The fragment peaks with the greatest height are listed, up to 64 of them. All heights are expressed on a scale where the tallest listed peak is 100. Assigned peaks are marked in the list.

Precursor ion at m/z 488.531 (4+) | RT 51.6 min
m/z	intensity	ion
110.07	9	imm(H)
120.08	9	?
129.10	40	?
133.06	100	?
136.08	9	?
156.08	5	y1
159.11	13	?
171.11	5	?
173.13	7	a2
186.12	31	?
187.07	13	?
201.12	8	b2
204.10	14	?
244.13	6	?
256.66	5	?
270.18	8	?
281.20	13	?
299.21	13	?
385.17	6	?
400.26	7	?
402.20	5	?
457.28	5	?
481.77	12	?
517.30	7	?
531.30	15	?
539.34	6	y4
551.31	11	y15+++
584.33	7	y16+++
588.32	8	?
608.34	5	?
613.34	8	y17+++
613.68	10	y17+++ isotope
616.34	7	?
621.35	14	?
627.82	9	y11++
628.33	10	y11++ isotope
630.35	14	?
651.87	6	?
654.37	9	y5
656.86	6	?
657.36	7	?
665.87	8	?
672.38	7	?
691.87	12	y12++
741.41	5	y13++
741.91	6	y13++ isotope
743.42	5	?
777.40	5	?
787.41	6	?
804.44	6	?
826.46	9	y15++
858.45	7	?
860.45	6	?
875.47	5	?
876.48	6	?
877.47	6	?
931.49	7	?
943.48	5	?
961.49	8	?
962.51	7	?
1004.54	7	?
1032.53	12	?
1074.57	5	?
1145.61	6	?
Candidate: LSVGLVKGSIDEVDKRVH
Match confidence: confident
Other possibilities: nothing close
Modifications: none | Theoretical neutral mass: 1950.0898 Da | Matched intensity: 20% | Bond coverage: 9 of 17 | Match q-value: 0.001 | Protein match: 26S proteasome non-ATPase regulatory subunit 13 (PSMD13, Q9UNM6) | Location: 315-332 | Protein's organism: Homo sapiens | Precursor neutral mass: 1950.095 Da | Residues whose order the peaks leave open: G4-L5, G8-V13, K15-V17
Further peaks fit a co-eluting peptide: GKLTGMAFRVPTAN/3 at m/z 488.27, with y1 133.06, b2 186.12, y2 204.10, b3 299.21, b4 400.26, y4 402.20, b5 457.28, b6 588.32, y7 804.44

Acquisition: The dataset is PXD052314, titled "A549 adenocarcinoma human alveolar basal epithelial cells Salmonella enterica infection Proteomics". The study's record names Escherichia coli and Homo sapiens. The sample: strain: A549; material: cells. Digestion enzyme: none used. Instrument = Orbitrap Exploris 480; fragmentation = HCD.